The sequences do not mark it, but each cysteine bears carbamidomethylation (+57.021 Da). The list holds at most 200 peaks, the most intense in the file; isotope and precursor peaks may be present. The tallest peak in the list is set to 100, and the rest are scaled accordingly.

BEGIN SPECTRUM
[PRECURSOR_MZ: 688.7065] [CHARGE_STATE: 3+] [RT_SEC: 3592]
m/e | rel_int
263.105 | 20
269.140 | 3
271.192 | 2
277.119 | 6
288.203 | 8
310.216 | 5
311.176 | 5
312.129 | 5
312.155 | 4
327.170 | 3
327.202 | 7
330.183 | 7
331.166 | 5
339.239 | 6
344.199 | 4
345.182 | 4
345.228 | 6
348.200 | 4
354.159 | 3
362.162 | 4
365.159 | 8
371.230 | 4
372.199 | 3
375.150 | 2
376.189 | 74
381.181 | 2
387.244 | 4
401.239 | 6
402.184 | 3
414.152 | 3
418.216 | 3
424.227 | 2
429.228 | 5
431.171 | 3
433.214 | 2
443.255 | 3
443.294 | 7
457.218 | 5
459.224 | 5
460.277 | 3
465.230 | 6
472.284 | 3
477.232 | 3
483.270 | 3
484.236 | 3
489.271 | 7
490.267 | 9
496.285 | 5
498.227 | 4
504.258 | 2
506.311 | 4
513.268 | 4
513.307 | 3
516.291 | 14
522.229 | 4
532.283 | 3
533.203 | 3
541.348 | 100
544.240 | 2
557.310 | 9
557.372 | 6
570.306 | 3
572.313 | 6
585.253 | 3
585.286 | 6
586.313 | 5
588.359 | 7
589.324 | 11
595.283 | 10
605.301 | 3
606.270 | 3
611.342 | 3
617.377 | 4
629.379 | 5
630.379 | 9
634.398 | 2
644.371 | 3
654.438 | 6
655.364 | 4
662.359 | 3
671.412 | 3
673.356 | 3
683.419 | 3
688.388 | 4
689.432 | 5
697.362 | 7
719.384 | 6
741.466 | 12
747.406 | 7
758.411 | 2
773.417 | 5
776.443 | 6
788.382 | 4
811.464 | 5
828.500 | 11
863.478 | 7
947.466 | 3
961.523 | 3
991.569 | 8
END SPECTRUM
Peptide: DFLLTFAHQYSSLPVGIR
P(correct): 0.99
Calculated mass: 2063.0840 Da
Error: +6.6 ppm
Source protein: Eukaryotic translation initiation factor 4G (LOC123425732, A0A8I6WC09)
Location: 1097-1114
Precursor neutral mass: 2063.098 Da
Peak assignments:
  263.105 b2
  288.203 y2
  310.216 int(LPV)
  345.228 y3
  348.200 a3
  371.230 y7²⁺
  376.189 b3
  484.236 int(FAHQ)
  489.271 b4
  496.285 y9²⁺
  541.348 y5
  572.313 b5-H2O
  654.438 y6
  655.364 y12-H2O²⁺
  719.384 b6-H2O
  741.466 y7
  811.464 y8-NH3
  828.500 y8
  991.569 y9

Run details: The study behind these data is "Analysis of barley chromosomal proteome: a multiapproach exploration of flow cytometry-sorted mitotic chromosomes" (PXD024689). The sample was taken from Hordeum vulgare. Conditions of this sample: strain: Morex. Digestion: trypsin. The peptides were measured on maXis.